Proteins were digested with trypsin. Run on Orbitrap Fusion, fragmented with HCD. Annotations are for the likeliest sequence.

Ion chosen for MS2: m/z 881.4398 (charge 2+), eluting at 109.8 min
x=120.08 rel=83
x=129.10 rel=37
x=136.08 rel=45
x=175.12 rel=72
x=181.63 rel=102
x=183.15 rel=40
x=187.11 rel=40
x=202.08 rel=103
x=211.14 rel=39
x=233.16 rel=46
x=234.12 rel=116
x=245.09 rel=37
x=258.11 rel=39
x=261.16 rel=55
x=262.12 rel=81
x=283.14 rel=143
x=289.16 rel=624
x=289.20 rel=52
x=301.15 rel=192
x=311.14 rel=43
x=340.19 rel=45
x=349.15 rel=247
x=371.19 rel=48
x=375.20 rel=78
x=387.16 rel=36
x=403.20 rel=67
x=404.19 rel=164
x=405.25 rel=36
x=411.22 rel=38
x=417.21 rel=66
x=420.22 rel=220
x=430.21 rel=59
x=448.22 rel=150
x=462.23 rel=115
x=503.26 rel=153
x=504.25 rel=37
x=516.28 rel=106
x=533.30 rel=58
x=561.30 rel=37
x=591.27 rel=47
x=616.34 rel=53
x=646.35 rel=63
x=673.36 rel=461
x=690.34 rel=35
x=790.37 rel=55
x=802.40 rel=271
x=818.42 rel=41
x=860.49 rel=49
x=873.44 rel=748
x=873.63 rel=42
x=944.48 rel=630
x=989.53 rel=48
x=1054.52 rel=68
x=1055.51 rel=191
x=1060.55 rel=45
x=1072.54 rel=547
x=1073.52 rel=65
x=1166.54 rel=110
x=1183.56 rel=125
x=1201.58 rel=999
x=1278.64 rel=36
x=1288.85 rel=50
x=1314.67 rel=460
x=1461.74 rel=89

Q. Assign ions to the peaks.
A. 175.12 = y1, 289.16 = y3, 404.19 = y4, 503.26 = y5, 616.34 = y6, 673.36 = y7, 802.40 = y8, 873.44 = y9, 944.48 = y10, 1072.54 = y11, 1201.58 = y12, 1314.67 = y13, 1461.74 = y14, 187.11 = b2, 301.15 = b3, 448.22 = b4, 561.30 = b5, 690.34 = b6, 387.16 = y4-17, 1054.52 = y11-18, 1055.51 = y11-17, 1183.56 = y12-18, 283.14 = b3-18, 430.21 = b4-18, 420.22 = a4, 533.30 = a5, 202.08 = SN internal, 233.16 = FL-28 internal, 234.12 = NF-28 internal, 258.11 = EQ internal, 261.16 = FL internal, 262.12 = NF internal, 349.15 = SNF internal, 371.19 = LEQ internal, 375.20 = NFL internal, 462.23 = SNFL internal, 504.25 = NFLE internal, 120.08 = immonium F

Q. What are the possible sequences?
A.
1. VSNFLEQAAEGLVDGGR (99%)

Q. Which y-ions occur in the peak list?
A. y1, y3, y4, y5, y6, y7, y8, y9, y10, y11, y12, y13 and y14.

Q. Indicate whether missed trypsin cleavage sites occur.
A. None present.

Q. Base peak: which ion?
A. Ion: y12. m/z: 1201.58. Corresponds to the last 12 residues (EQAAEGLVDGGR), charge 1+.